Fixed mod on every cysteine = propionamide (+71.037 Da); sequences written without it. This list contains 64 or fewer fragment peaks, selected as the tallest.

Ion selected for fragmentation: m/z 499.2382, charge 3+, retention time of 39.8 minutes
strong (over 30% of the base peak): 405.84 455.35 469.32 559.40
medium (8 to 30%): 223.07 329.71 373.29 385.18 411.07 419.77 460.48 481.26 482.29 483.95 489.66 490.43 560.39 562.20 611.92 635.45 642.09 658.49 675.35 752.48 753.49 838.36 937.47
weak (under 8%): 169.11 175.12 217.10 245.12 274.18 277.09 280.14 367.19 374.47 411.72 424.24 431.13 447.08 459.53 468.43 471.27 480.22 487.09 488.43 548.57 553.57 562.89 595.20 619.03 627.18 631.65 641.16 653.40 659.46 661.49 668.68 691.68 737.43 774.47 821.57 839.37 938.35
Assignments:
  175.12 y1 +R
  274.18 y2 +V
  373.29 y3 +V
  559.40 y5 +GE
  658.49 y6 +V
  329.71 y6++
  821.57 y7 +Y
  675.35 b5
  838.36 b6 +Y
  419.77 b6++
  937.47 b7 +V
  469.32 b7++
  562.20 b9++ +GE
  611.92 b10++ +V
  661.49 b11++ +V
  460.48 b7-H2O++
  374.47 y3 M+1
  560.39 y5 M+1
  659.46 y6 M+1
  839.37 b6 M+1
  938.35 b7 M+1
Top hit: DYHQMYVGEVVR, probability 99%
Molecular formula: C66H98N18O20S
Calculated mass: 1494.6925 Da
Precursor mass error: +0.1 ppm
Share of listed intensity explained: 50%
Cleavages seen: 6 of 11
Precursor neutral mass: 1494.693 Da
Residues the ladder does not order: D1-M5, G8-E9

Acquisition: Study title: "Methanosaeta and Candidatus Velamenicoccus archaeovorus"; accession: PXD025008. Sample details: run type: fraction series; organism: Methanosaeta and Candidatus Velamenicoccus archaeovorus (enrichment culture); material: cells; medium: methanogenic medium with limonene as carbon source; extract: 10 000 S pellet (10kS cells); fraction: gel slice 10. Enzyme used for proteolysis: trypsin. Run on LTQ Orbitrap Velos, fragmented with CID. Fragment masses are of low resolution, good to about 0.5 m/z.